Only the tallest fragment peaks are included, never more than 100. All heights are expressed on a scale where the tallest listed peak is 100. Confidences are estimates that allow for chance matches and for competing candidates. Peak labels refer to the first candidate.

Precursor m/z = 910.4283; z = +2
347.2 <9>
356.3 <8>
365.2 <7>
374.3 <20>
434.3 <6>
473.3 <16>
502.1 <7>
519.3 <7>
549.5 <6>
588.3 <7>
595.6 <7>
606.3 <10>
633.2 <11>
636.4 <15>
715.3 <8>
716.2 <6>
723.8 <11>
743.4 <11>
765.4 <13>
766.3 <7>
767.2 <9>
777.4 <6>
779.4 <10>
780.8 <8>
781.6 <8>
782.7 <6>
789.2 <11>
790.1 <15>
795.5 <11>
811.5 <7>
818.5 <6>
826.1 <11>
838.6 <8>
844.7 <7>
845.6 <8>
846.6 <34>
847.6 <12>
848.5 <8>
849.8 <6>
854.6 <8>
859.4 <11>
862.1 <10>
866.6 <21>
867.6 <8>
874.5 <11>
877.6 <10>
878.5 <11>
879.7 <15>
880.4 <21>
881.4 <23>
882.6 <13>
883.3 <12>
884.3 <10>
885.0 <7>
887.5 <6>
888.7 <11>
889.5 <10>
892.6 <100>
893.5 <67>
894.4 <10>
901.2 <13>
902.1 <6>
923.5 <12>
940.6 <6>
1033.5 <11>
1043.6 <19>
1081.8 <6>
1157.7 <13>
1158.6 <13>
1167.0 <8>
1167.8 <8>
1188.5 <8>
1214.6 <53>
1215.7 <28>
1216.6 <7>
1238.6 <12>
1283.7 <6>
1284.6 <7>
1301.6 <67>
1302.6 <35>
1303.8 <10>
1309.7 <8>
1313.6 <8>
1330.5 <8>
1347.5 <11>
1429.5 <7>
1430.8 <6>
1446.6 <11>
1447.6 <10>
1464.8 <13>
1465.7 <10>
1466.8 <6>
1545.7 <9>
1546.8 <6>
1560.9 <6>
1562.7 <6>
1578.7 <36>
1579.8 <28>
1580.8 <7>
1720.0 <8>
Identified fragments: {"356.3": "b3", "374.3": "y3", "473.3": "y4", "519.3": "b4", "588.3": "b5-H2O", "606.3": "b5", "636.4": "y5", "765.4": "y6", "766.3": "y6 13C", "777.4": "b7", "780.8": "y13-H2O++", "790.1": "y13++", "880.4": "y7", "940.6": "b8", "1043.6": "y8", "1214.6": "y10", "1215.7": "y10 13C", "1283.7": "y11-H2O", "1284.6": "y11-NH3", "1301.6": "y11", "1302.6": "y11 13C", "1330.5": "b11-NH3", "1347.5": "b11", "1429.5": "b12-NH3", "1446.6": "b12", "1464.8": "y12", "1465.7": "y12 13C", "1545.7": "b13", "1546.8": "b13 13C", "1578.7": "y13", "1579.8": "y13 13C"}
Best hit: LQNYSGNYDEYVVQK
Match confidence: confident, 99%
Monoisotopic mass: 1818.8424 Da | Backbone bonds with an ion: 11 of 14 | Source protein: Macrolide transport system ATP-binding/permease protein (SAMN02745229_03644, A0A1M6E1C9) | Location: 176-190 | Protein's organism: Butyrivibrio fibrisolvens

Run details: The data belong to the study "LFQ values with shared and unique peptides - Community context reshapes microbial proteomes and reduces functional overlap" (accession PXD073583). Recorded for this sample: medium: YCFA medium. Digestion enzyme: trypsin. Fragment ions were generated by CID. The fragment scans are low resolution (about ±0.5 m/z).